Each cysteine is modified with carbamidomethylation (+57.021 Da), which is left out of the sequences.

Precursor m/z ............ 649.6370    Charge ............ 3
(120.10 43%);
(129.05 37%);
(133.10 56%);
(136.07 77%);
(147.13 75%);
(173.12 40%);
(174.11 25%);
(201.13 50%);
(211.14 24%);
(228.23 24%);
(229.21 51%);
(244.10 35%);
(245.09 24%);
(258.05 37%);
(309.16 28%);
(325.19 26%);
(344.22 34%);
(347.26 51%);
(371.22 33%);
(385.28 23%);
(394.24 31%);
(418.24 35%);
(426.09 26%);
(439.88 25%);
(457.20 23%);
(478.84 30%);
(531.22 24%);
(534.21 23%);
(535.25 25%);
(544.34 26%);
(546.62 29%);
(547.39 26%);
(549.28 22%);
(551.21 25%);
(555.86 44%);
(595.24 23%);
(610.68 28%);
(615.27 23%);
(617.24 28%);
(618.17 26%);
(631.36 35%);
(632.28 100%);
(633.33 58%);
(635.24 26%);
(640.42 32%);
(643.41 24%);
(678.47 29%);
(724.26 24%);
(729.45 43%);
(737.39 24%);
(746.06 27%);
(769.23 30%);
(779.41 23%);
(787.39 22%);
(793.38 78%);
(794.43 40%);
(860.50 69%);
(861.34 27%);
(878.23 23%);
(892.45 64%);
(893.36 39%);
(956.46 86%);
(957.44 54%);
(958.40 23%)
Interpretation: VEDLCCTLYDM[+15.9949]LASIK [99%]
PTMs: oxidation on M11 | Molecular formula: C82H135N19O29S3 | Calculated monoisotopic mass: 1945.8835 Da | Precursor error: +2.9 ppm | Explained intensity: 39% | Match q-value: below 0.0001 | Neutral mass: 1945.889 Da
Fragment annotation: {"y1": 147.13, "y3": 347.26, "y4": 418.24, "y5": 531.22, "y6": 678.47, "y7": 793.38, "y8": 956.46, "y8^2": 478.84, "y9^2": 535.25, "y12^2": 746.06, "b2": 229.21, "b3": 344.22, "b4": 457.20, "b5": 617.24, "b7": 878.23, "b7^2": 439.88, "b10^2": 635.24, "b2-H2O": 211.14, "a2": 201.13, "imm. Y": 136.07, "y7 M+1": 794.43, "y8 M+1": 957.44}

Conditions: Cleaved with trypsin. Method used for fragmentation: HCD. Low-resolution MS/MS; allow 0.5 m/z on fragment masses.